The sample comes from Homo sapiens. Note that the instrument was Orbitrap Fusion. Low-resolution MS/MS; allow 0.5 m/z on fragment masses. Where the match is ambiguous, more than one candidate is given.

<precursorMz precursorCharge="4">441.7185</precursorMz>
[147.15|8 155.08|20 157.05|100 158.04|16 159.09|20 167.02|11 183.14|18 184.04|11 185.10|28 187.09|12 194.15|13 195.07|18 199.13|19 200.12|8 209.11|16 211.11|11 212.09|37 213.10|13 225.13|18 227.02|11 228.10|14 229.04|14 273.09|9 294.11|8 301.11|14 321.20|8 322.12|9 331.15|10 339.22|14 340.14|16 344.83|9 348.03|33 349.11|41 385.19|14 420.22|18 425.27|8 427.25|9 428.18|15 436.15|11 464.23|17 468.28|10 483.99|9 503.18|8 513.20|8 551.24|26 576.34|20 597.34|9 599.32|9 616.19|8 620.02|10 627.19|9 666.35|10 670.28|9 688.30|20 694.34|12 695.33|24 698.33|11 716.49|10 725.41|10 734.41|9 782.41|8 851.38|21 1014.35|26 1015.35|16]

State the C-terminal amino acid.
Lysine [K].

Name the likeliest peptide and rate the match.
#1 ALLNNSHYYHMAHGK[+8.0142]	confident, 99%

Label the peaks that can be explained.
y1 155.08, y2 212.09, y3 349.11, y4 420.22, y5 551.24, y6 688.30, y6^2+ 344.83, y7 851.38, y8 1014.35, y9^2+ 576.34, y10^2+ 620.02, b2 185.10, y2-17 195.07, y3-18 331.15, y6-18 670.28, a2 157.05, y8 isotope 1015.35

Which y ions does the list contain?
y1, y2, y3, y4, y5, y6, y7, y8, y9 and y10.

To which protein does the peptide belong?
Dihydrolipoyl dehydrogenase, mitochondrial (DLD, P09622), residues 90 to 104.

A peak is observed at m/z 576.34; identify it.
The peak at m/z 576.34 is assigned to y9^2+, which represents the last 9 residues (HYYHMAHGK), charge 2+.

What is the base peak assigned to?
The annotation at m/z 157.05 is a2, which stands for the first 2 residues (AL), charge 1+, minus CO.